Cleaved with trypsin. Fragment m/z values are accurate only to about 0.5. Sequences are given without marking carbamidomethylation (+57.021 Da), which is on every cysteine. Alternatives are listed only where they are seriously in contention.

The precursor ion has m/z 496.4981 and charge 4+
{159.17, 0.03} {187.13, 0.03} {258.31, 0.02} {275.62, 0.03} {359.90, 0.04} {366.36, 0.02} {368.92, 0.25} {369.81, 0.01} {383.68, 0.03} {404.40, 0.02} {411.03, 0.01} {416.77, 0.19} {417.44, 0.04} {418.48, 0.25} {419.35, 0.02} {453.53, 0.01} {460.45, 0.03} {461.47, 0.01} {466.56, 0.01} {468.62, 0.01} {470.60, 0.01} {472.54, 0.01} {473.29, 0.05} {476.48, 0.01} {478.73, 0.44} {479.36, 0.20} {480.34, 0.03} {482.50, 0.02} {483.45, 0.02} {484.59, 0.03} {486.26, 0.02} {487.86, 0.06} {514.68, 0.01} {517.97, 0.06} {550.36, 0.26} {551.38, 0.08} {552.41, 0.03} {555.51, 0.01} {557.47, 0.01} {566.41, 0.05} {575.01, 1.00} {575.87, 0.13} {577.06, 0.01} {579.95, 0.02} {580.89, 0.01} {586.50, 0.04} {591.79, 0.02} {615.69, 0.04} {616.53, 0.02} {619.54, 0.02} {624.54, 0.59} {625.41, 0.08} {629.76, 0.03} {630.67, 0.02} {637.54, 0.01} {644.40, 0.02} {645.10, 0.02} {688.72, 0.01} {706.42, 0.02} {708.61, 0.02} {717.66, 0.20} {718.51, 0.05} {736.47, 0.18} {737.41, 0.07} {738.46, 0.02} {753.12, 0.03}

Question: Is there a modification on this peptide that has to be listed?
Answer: Modifications to report: none.

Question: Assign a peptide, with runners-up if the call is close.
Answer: HDILAWVNDSIHTNYGK
Match probability: 0.99

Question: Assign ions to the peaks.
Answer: y8(2+) = 460.45 | y9(2+) = 517.97 | y10(2+) = 575.01 | y11(2+) = 624.54 | y12(2+) = 717.66 | y12(3+) = 478.73 | y13(2+) = 753.12 | b4 = 479.36 | b5 = 550.36 | b6 = 736.47 | b6(2+) = 368.92 | b7(2+) = 418.48 | y2-NH3 = 187.13 | y11(3+) or y7(2+) = 416.77 | imm. W = 159.17 | b4 iso1 = 480.34 | b5 iso1 = 551.38 | b6 iso1 = 737.41